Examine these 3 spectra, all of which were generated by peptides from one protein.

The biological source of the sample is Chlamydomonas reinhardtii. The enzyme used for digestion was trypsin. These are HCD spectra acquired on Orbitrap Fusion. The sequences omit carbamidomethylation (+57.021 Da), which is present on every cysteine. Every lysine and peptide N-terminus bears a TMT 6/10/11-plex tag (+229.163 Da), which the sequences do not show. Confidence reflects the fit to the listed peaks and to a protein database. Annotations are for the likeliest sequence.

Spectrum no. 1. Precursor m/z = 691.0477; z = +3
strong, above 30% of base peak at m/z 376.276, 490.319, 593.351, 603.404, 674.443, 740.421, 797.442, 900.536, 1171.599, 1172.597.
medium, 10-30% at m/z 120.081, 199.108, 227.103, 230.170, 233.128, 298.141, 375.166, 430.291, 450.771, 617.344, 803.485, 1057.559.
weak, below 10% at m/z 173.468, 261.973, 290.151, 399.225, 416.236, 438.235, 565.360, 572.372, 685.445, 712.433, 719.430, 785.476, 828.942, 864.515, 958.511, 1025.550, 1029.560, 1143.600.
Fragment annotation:
120.081: F immonium
199.108: int(PE-CO)
227.103: int(PE)
230.170: cleaved tag
298.141: int(PEA)
375.166: int(PYN)
376.276: y1
430.291: b2
450.771: y6++
490.319: y2
565.360: a3
593.351: b3
603.404: y3
674.443: y4
740.421: b4
785.476: y5-H2O
797.442: b5
803.485: y5
900.536: y6
1029.560: a7
1057.559: b7
1143.600: a8
1171.599: b8
1172.597: b8 iso1
Peptide call: SLYFGPYNPEALNK
Conf.: 99%
Close rivals: none found

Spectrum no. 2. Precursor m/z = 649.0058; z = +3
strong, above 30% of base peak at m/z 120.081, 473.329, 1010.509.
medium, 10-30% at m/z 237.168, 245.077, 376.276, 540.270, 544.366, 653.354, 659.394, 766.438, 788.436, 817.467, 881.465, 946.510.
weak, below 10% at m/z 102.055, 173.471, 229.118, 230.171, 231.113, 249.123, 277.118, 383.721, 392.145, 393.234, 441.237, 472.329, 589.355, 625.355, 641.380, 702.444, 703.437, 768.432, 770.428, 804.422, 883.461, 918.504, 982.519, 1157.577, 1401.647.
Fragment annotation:
102.055: E immonium
120.081: F immonium
229.118: int(LD)
230.171: cleaved tag
237.168: y2++
245.077: int(DE)
249.123: int(EF-CO)
277.118: int(EF)
376.276: y1
392.145: int(DEF)
393.234: b1
473.329: y2
540.270: b2
544.366: y3
589.355: b3-CH4SO
625.355: a3
641.380: y4-H2O
653.354: b3
659.394: y4
702.444: b4-CH4SO
766.438: b4
770.428: y5-H2O
788.436: y5
817.467: b5-CH4SO
881.465: b5
946.510: b6-CH4SO
982.519: a6
1010.509: b6
1157.577: b7
1401.647: b9
Peptide call: YM(+15.99)LLDEFEDAPK
Conf.: 99%
Close rivals: none found

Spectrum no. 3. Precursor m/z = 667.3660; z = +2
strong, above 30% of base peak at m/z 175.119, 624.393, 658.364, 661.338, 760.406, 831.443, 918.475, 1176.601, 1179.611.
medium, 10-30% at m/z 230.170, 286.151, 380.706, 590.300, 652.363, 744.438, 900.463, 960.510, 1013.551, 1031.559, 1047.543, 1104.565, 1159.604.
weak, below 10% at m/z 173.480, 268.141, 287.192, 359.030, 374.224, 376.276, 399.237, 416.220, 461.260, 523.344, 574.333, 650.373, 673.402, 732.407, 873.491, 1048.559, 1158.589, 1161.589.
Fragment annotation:
175.119: y1
230.170: cleaved tag
286.151: y2-NH3
287.192: b1
374.224: b2
399.237: y3-NH3
461.260: b3
574.333: y5
590.300: b4
658.364: p-H2O++
661.338: b5
673.402: y6
732.407: a6
744.438: y7
760.406: b6
831.443: b7
900.463: b8-H2O
918.475: b8
960.510: y9
1013.551: b9-H2O
1031.559: b9
1047.543: y10
Peptide call: GSSEAVASLQR
Conf.: 99%
Close rivals: none found

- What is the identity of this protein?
  Putative ABC transporter (CrMRP2, Q50JT7).

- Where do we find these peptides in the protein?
  GSSEAVASLQR (389-399), YMLLDEFEDAPK (403-414), SLYFGPYNPEALNK (621-634).

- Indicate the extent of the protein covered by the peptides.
  37 of the 1416 residues, or 3%.